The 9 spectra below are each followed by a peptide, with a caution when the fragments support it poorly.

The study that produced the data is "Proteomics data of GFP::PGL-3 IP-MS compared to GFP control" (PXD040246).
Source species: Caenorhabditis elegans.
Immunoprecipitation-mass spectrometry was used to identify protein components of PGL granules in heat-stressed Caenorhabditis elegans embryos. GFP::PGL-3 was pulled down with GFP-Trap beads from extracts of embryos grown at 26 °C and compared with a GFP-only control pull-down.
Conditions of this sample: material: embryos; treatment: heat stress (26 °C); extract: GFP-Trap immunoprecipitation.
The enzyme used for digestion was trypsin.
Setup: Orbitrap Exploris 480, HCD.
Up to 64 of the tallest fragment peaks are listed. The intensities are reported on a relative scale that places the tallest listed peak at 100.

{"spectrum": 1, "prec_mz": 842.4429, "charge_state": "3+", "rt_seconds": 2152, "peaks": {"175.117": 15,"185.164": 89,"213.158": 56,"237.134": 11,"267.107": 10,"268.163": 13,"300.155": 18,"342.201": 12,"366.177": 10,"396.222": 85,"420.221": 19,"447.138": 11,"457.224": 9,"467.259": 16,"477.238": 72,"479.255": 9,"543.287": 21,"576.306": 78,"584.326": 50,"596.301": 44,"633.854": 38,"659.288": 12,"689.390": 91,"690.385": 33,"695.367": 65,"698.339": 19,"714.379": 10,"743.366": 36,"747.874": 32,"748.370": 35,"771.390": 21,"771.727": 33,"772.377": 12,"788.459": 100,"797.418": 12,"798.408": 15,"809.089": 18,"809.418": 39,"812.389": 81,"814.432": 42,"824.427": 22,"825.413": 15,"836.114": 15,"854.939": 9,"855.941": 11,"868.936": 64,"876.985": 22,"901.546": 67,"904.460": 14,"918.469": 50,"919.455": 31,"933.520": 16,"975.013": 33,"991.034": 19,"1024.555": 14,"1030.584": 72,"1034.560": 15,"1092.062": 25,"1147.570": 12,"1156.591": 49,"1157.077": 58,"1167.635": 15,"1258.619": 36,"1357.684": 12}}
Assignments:
* 175.117 = y1 +R
* 420.221 = y4 +GST
* 477.238 = y5 +G
* 576.306 = y6 +V
* 689.390 = y7 +L
* 788.459 = y8 +V
* 901.546 = y9 +I
* 1030.584 = y10 +E
* 1167.635 = y11 +H
* 584.326 = y11 2+
* 633.854 = y12 2+ +V
* 876.985 = y16 2+
* 933.520 = y17 2+ +L
* 991.034 = y18 2+ +D
* 1034.560 = y19 2+ +S
* 1092.062 = y20 2+ +D
* 1156.591 = y21 2+ +E
* 771.390 = y21 3+
* 809.089 = y22 3+ +L
* 213.158 = b2 +VL
* 342.201 = b3 +E
* 457.224 = b4 +D
* 659.288 = b6 +SD
* 772.377 = b7 +L
* 1258.619 = b11
* 1357.684 = b12 +V
* 747.874 = b13 2+ +H
* 812.389 = b14 2+ +E
* 868.936 = b15 2+ +I
* 918.469 = b16 2+ +V
* 975.013 = b17 2+ +L
* 1024.555 = b18 2+ +V
* 1147.570 = y21-H2O 2+
* 185.164 = a2
* 836.114 = parent-H2O 3+
* 237.134 = int(VH)
* 267.107 = int(HE)
* 366.177 = int(VHE)
* 748.370 = b13 2+ iso1
* 771.727 = y21 3+ iso1
* 809.418 = y22 3+ iso1
Proposed sequence: VLEDSDLKKDDVHEIVLVGGSTR picked at isotope +1, probability 90%
Theoretical neutral mass: 2523.3180 Da; Share of listed intensity explained: 71%; Organism: Caenorhabditis elegans

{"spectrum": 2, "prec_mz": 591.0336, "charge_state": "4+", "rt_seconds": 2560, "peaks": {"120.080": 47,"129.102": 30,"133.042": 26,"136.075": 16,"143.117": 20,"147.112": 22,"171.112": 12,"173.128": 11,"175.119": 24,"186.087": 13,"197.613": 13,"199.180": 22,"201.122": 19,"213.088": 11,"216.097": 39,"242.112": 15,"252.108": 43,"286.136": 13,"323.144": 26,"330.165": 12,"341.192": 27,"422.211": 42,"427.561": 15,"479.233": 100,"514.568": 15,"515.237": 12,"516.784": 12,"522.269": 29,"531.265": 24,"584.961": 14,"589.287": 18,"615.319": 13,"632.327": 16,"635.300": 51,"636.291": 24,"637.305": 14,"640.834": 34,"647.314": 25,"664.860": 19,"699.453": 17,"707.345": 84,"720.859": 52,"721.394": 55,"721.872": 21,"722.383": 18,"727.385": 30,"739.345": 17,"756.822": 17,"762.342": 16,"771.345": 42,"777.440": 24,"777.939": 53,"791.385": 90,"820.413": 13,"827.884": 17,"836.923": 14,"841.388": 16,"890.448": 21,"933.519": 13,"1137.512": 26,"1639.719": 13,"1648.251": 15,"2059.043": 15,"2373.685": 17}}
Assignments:
* 147.112 = y1 +K
* 341.192 = y3 +HG
* 635.300 = y5 +FM(ox)
* 791.385 = y7 +GV
* 890.448 = y8 +V
* 1137.512 = y10 +SC(cam)
* 771.345 = y14 2+
* 514.568 = y14 3+
* 827.884 = y15 2+ +L
* 252.108 = b2 +HN
* 323.144 = b3 +A
* 422.211 = b4 +V
* 479.233 = b5 +G
* 707.345 = b7 +ID
* 531.265 = b11 2+
* 129.102 = y1-H2O
* 727.385 = y7-CH4SO
* 739.345 = y14-CH4SO 2+
* 762.342 = y14-H2O 2+
* 522.269 = b11-H2O 2+
* 143.117 = int(AV-CO)
* 171.112 = int(AV)
* 186.087 = int(NA)
* 242.112 = int(GT(-h2o)T)
* 286.136 = int(GID)
* 120.080 = immonium F
* 133.042 = immonium C(cam)
* 136.075 = immonium Y
Proposed sequence: HNAVGIDLGT(-h2o)TYSC(cam)VGVFM(ox)HGK, probability 45%; or HNAVGIDLGTT(-h2o)YSC(cam)VGVFM(ox)HGK, probability 45%
Organism: Caenorhabditis elegans

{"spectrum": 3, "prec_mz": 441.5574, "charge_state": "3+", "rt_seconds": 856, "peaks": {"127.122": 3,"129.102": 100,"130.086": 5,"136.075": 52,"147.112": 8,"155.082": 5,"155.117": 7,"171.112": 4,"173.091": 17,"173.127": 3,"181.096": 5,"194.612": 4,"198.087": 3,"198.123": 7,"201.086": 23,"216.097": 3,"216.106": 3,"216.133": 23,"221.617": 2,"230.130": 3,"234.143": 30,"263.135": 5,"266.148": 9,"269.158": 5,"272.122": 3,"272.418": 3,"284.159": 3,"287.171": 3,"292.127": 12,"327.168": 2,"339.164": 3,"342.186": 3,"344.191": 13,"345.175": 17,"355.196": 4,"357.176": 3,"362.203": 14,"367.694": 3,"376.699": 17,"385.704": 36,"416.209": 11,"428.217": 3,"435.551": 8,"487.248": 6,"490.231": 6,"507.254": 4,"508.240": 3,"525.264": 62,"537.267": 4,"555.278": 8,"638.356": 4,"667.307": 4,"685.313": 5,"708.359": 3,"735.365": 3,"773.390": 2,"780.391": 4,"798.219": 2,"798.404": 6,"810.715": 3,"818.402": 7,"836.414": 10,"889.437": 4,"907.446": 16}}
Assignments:
* 147.112 = y1 +K
* 234.143 = y2 +S
* 362.203 = y3 +Q
* 525.264 = y4 +Y
* 263.135 = y4 2+
* 638.356 = y5 +L
* 836.414 = y7 +E(-h2o)S
* 907.446 = y8 +A
* 216.133 = b2 +SK
* 287.171 = b3 +A
* 416.209 = b4 +E
* 487.248 = b5 +A
* 685.313 = b7 +E(-h2o)S
* 798.404 = b8 +L
* 129.102 = y1-H2O
* 130.086 = y1-NH3
* 344.191 = y3-H2O
* 345.175 = y3-NH3
* 173.091 = y3-NH3 2+
* 507.254 = y4-H2O
* 508.240 = y4-NH3
* 708.359 = y6-NH3
* 818.402 = y7-H2O
* 889.437 = y8-H2O
* 198.123 = b2-H2O
* 269.158 = b3-H2O
* 667.307 = b7-H2O
* 780.391 = b8-H2O
* 435.551 = parent-H2O 3+
* 198.087 = int(QS-H2O)
* 201.086 = int(AE)
* 216.097 = int(QS)
* 272.122 = int(AEA)
* 292.127 = int(YQ)
* 136.075 = immonium Y
Proposed sequence: SKAEAE(-h2o)SLYQSK, probability 55%; or SKAEAES(-h2o)LYQSK, probability 35%
Organism: Homo sapiens

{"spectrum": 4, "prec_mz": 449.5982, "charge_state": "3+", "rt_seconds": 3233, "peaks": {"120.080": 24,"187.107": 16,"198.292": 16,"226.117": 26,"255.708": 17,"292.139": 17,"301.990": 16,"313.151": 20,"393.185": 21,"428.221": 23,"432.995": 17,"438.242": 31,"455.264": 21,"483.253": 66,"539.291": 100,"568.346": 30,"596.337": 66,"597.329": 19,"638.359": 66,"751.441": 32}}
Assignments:
* 438.242 = y4
* 539.291 = y5 +T
* 638.359 = y6 +V
* 751.441 = y7 +L
* 226.117 = b2 +PQ
* 313.151 = b3 +S
* 483.253 = b5 +GL
* 596.337 = b6 +L
* 568.346 = a6
* 292.139 = int(GPH)
* 393.185 = int(TGPH)
Proposed sequence: PQSGLLLVTGPHK, probability 99%
Theoretical neutral mass: 1345.7718 Da; Error: +0.7 ppm; Share of listed intensity explained: 74%; Organism: Caenorhabditis elegans

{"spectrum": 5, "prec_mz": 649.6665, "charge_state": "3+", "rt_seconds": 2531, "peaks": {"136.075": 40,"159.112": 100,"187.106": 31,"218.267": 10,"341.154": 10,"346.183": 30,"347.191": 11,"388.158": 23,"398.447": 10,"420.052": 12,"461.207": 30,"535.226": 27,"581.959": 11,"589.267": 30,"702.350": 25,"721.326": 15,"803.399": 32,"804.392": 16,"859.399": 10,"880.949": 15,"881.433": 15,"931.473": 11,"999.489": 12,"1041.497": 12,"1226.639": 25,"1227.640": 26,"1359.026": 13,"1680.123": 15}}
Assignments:
* 346.183 = y3 +GNR
* 461.207 = y4 +D
* 589.267 = y5 +Q
* 702.350 = y6 +L
* 803.399 = y7 +T
* 1226.639 = y11
* 880.949 = y15 2+
* 187.106 = b2 +SV
* 721.326 = b6
* 931.473 = b8 +PI
* 999.489 = y9-NH3
* 159.112 = a2
* 388.158 = int(YAH(ox))
* 535.226 = int(YAH(ox)F)
* 136.075 = immonium Y
* 1227.640 = y11 iso1
Proposed sequence: SVYAH(ox)FPINVTLQDGNR, probability 35%

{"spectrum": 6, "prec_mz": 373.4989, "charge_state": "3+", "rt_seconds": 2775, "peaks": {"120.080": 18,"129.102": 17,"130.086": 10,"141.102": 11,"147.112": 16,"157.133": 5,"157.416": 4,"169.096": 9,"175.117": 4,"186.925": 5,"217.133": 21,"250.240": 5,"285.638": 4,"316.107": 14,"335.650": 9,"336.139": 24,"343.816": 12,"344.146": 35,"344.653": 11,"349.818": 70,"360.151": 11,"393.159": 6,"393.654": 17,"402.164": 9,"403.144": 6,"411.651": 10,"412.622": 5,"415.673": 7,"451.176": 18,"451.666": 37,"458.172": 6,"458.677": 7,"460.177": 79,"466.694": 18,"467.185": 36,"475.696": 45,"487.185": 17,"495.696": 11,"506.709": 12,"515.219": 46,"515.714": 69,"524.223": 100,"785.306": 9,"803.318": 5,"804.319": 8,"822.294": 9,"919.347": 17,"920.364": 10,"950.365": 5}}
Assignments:
* 147.112 = y1 +K
* 344.653 = y5 2+
* 803.318 = y6 +D
* 402.164 = y6 2+
* 475.696 = y7 2+ +F
* 524.223 = y8 2+ +P
* 349.818 = y8 3+
* 169.096 = b2 +AP
* 129.102 = y1-H2O
* 130.086 = y1-NH3
* 335.650 = y5-H2O 2+
* 336.139 = y5-NH3 2+
* 785.306 = y6-H2O
* 393.159 = y6-H2O 2+
* 393.654 = y6-NH3 2+
* 466.694 = y7-H2O 2+
* 467.185 = y7-NH3 2+
* 515.219 = y8-H2O 2+
* 515.714 = y8-NH3 2+
* 141.102 = a2
* 360.151 = int(PFD)
* 120.080 = immonium F
Proposed sequence: APFDLFENK + a calcium ion in place of two protons (+37.947 Da) (site open), probability 90%
Organism: Caenorhabditis elegans

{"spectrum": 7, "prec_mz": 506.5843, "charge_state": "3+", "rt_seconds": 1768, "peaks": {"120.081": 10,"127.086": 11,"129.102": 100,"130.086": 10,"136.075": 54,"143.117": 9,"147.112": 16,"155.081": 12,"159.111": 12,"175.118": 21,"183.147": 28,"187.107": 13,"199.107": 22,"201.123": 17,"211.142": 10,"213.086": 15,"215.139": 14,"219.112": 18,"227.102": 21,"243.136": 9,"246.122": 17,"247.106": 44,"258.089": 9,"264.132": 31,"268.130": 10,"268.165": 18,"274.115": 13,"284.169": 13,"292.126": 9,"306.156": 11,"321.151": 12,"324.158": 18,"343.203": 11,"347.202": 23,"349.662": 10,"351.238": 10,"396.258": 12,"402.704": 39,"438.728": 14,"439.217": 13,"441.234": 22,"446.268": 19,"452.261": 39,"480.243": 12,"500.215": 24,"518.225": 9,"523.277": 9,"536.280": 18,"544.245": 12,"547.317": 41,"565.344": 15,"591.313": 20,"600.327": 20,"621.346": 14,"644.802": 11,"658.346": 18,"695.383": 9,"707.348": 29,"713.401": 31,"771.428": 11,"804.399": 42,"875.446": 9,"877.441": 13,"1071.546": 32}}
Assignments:
* 147.112 = y1 +K
* 544.245 = y4 +YM(ox)S
* 321.151 = y5 2+ +P
* 349.662 = y6 2+ +G
* 591.313 = b5
* 438.728 = b8 2+ +LDG
* 129.102 = y1-H2O
* 130.086 = y1-NH3
* 480.243 = y4-CH4SO
* 136.075 = immonium Y
Proposed sequence: KLGYELDGPYM(ox)SK picked at isotope +1, probability 75%

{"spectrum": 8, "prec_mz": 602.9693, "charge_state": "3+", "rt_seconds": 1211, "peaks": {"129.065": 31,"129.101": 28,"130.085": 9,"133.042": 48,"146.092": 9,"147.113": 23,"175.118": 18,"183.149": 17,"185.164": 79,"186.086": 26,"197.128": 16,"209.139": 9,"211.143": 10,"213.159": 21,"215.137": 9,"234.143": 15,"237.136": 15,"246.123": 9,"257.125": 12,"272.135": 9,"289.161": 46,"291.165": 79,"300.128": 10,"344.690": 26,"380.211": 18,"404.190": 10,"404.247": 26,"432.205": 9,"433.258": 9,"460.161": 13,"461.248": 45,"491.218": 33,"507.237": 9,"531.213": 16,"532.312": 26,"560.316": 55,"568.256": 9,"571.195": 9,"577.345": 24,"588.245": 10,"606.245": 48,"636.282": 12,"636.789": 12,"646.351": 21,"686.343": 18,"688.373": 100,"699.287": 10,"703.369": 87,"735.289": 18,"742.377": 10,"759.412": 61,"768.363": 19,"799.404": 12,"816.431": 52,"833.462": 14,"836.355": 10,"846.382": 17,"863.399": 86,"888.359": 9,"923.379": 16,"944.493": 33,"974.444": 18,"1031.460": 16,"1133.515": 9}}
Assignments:
* 147.113 = y1 +K
* 234.143 = y2 +S
* 291.165 = y3 +G
* 404.247 = y4 +I
* 532.312 = y5 +Q
* 646.351 = y6 +N
* 703.369 = y7 +G
* 863.399 = y8 +C(cam)
* 432.205 = y8 2+
* 461.248 = b4
* 560.316 = b5 +V
* 688.373 = b6 +Q
* 344.690 = b6 2+
* 759.412 = b7 +A
* 380.211 = b7 2+
* 816.431 = b8 +G
* 944.493 = b9 +Q
* 129.101 = y1-H2O
* 130.085 = y1-NH3
* 686.343 = y7-NH3
* 846.382 = y8-NH3
* 1031.460 = y10-NH3
* 742.377 = b7-NH3
* 799.404 = b8-NH3
* 197.128 = a2
* 129.065 = int(AG)
* 185.164 = int(IV-CO)
* 186.086 = int(GQ)
* 209.139 = int(VH-CO)
* 213.159 = int(IV)
* 237.136 = int(VH)
* 257.125 = int(QAG)
* 300.128 = int(GNQ)
* 460.161 = int(QC(cam)GN)
* 133.042 = immonium C(cam)
Proposed sequence: (pyro)-EIVHVQAGQC(cam)GNQIGSK, probability 70%

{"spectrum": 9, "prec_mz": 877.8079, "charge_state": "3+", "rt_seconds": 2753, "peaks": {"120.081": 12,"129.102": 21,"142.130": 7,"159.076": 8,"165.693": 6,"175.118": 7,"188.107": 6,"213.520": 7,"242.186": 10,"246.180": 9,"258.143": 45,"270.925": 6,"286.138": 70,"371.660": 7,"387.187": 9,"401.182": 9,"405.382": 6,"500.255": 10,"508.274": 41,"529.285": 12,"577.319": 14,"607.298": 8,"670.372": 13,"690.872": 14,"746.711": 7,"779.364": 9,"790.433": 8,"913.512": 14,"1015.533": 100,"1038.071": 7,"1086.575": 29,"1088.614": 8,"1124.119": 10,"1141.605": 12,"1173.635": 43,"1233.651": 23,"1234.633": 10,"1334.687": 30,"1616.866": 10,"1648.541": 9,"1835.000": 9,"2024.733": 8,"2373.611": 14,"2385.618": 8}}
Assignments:
* 246.180 = y2 +VK
* 577.319 = y5 +TTE
* 790.433 = y7 +NV
* 1015.533 = y9 +PQ
* 508.274 = y9 2+
* 1086.575 = y10 +A
* 1233.651 = y11 +F
* 1334.687 = y12 +T
* 1038.071 = y19 2+
* 1173.635 = y22 2+ +TGI
* 286.138 = b2 +VE(cam)
* 387.187 = b3 +T
* 670.372 = b6 +GII
* 1616.866 = b15
* 129.102 = y1-H2O
* 690.872 = b13-H2O 2+
* 1234.633 = b23-NH3 2+
* 258.143 = a2
* 159.076 = int(TG)
* 242.186 = int(IK)
* 401.182 = int(PGM(ox)V)
* 500.255 = int(PGM(ox)VV)
* 120.081 = immonium F
Proposed sequence: VE(cam)TGIIKPGM(ox)VVTFAPQNVTTEVK, probability 30%; or (cam)-VETGIIKPGM(ox)VVTFAPQNVTTEVK, probability 5%